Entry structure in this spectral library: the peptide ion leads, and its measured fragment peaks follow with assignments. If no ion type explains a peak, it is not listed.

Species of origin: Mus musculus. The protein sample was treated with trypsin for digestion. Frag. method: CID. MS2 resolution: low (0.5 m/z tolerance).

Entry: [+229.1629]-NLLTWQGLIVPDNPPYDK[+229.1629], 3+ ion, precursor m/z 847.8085
376.2|9 = y1
424.8|12 = y5 2+
522.0|15 = b7 2+
570.2|5 = b3
578.3|28 = b8 2+
588.0|93 = y8 2+
635.0|100 = b9 2+
637.7|14 = y9 2+
684.6|95 = b10 2+
985.5|3 = b6
1155.5|4 = b8
1174.4|46 = y8
1268.5|6 = b9
1269.5|4 = b9 M+1
1273.4|5 = y9
1274.6|5 = y9 M+1
1367.7|21 = b10
1368.7|26 = y10-H2O
Confidence: secure

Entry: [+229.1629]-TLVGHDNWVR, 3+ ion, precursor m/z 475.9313
274.2|5 = y2
369.3|27 = b5 2+
413.9|35 = y6 2+
427.0|58 = b6 2+
442.2|15 = y7 2+ or y3-H2O
460.1|21 = y3
470.2|100 = p-H2O 3+
483.9|11 = b7 2+
543.3|20 = b3
544.3|3 = b3 M+1
574.3|29 = y4
575.2|8 = y4 M+1
576.9|17 = b8 2+
600.3|44 = b4
601.3|10 = b4 M+1
626.4|12 = b9 2+
689.2|48 = y5
690.2|11 = y5 M+1
883.4|4 = y7
Confidence: secure

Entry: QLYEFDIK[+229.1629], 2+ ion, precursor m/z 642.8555
242.0|2 = b2
376.2|40 = y1 or y4 2+
388.1|3 = b3-NH3
405.1|3 = b3
489.3|11 = y2
490.1|1 = y2 M+1
516.9|9 = b4-NH3
522.2|4 = y6 2+
534.1|4 = b4
604.2|18 = y3
605.1|1 = y3 M+1
633.7|100 = p-H2O 2+
664.3|6 = b5-NH3
681.0|3 = b5
751.2|13 = y4
752.2|1 = y4 M+1
779.0|9 = b6-NH3
796.1|3 = b6
880.2|7 = y5
881.1|1 = y5 M+1
892.3|9 = b7-NH3
909.1|7 = b7
1043.4|12 = y6
Confidence: secure

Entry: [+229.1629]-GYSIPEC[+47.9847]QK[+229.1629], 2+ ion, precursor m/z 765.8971
376.2|5 = y1
450.1|3 = b2
504.2|2 = y2
537.1|2 = b3
650.2|100 = b4
756.9|4 = p-H2O 2+
881.2|87 = y5
882.3|10 = y5 M+1
994.3|2 = y6
1081.3|3 = y7
1155.4|2 = b8
Confidence: probable